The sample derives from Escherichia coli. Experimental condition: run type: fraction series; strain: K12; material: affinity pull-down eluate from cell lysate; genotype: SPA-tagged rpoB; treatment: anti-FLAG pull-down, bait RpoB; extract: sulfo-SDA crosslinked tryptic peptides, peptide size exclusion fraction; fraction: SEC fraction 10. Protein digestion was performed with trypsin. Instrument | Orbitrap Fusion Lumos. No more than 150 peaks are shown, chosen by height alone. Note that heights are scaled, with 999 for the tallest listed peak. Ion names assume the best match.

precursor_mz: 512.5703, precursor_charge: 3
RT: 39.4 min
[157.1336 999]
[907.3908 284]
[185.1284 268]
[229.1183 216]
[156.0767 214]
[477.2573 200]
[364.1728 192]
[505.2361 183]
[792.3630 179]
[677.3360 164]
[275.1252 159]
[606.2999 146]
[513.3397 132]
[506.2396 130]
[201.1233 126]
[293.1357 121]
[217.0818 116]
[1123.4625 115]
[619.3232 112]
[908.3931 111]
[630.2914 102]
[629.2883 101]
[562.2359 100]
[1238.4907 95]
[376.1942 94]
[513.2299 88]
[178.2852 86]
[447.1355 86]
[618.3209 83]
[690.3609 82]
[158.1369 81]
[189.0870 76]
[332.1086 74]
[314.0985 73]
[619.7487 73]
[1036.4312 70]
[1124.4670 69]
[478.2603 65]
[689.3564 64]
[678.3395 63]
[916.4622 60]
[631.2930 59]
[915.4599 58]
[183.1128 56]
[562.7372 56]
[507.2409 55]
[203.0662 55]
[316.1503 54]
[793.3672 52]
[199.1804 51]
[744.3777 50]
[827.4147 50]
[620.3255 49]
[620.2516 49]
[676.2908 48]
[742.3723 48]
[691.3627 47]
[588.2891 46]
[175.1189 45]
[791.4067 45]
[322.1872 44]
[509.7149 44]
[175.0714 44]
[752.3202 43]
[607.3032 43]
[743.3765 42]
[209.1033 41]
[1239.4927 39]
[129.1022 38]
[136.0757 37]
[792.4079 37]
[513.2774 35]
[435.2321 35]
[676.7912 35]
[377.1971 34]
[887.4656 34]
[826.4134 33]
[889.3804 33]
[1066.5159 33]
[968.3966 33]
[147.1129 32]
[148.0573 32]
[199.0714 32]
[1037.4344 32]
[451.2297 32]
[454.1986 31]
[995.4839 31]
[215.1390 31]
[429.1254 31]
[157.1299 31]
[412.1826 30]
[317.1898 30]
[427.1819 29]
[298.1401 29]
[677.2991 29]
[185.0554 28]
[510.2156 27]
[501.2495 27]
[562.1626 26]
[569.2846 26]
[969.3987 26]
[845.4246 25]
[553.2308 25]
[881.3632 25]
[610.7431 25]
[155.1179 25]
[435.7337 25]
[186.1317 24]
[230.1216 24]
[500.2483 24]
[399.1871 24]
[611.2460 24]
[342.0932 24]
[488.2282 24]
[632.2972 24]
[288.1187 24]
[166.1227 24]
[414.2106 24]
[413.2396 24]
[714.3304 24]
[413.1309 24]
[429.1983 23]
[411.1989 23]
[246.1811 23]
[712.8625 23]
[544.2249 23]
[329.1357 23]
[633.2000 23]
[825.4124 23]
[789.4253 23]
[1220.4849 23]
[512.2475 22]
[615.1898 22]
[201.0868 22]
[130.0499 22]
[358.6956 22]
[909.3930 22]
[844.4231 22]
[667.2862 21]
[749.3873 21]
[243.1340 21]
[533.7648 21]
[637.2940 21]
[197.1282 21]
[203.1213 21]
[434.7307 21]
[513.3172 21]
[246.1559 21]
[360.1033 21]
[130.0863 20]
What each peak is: 156.0767 -> y1 +H, 293.1357 -> y2 +H, 364.1728 -> y3 +A, 477.2573 -> y4 +L, 606.2999 -> y5 +E, 677.3360 -> y6 +A, 792.3630 -> y7 +D, 907.3908 -> y8 +D, 454.1986 -> y8^2, 1036.4312 -> y9 +E, 1123.4625 -> y10 +S, 562.2359 -> y10^2, 1238.4907 -> y11 +D, 619.7487 -> y11^2, 676.2908 -> y12^2 +L, 185.1284 -> b2 +AI, 413.2396 -> b4 +LD, 275.1252 -> y2-H2O, 588.2891 -> y5-H2O, 889.3804 -> y8-H2O, 509.7149 -> y9-H2O^2, 553.2308 -> y10-H2O^2, 1220.4849 -> y11-H2O, 610.7431 -> y11-H2O^2, 667.2862 -> y12-H2O^2, 157.1336 -> a2, 175.0714 -> DS-CO internal, 185.0554 -> DS-H2O internal, 189.0870 -> SE-CO internal, 199.0714 -> SE-H2O internal, 201.0868 -> AE internal, 201.1233 -> LD-CO internal, 203.0662 -> DS internal, 209.1033 -> AH internal, 215.1390 -> EL-CO internal, 217.0818 -> SE internal, 229.1183 -> LD internal, 243.1340 -> EL internal, 298.1401 -> LDS-H2O internal, 314.0985 -> DSE-H2O internal, 316.1503 -> LDS internal, 322.1872 -> LAH internal, 332.1086 -> DSE internal, 342.0932 -> EDD-H2O internal, 360.1033 -> EDD internal, 429.1983 -> DAEL internal, 447.1355 -> DSED internal, 451.2297 -> ELAH internal, 158.1369 -> a2 13C, 186.1317 -> b2 13C, 230.1216 -> LD internal 13C, 478.2603 -> y4 13C, 510.2156 -> y9-H2O^2 13C, 562.7372 -> y10^2 13C, 607.3032 -> y5 13C, 611.2460 -> y11-H2O^2 13C, 620.2516 -> y11^2 13C, 676.7912 -> y12^2 13C, 677.2991 -> y12^2 13C2, 678.3395 -> y6 13C, 793.3672 -> y7 13C, 908.3931 -> y8 13C, 909.3930 -> y8 13C2, 1037.4344 -> y9 13C, 1124.4670 -> y10 13C, 1239.4927 -> y11 13C
Rank 1: AILDSEDDAELAHH, probability 99%
Modified residues: none
Formula: C64H98N18O26
Monoisotopic mass: 1534.6900 Da
Precursor mass error: -0.6 ppm
Intensity explained: 62%
Protein: L-cystine transporter TcyP (tcyP, P77529)
Order not shown by the fragments: A1-I2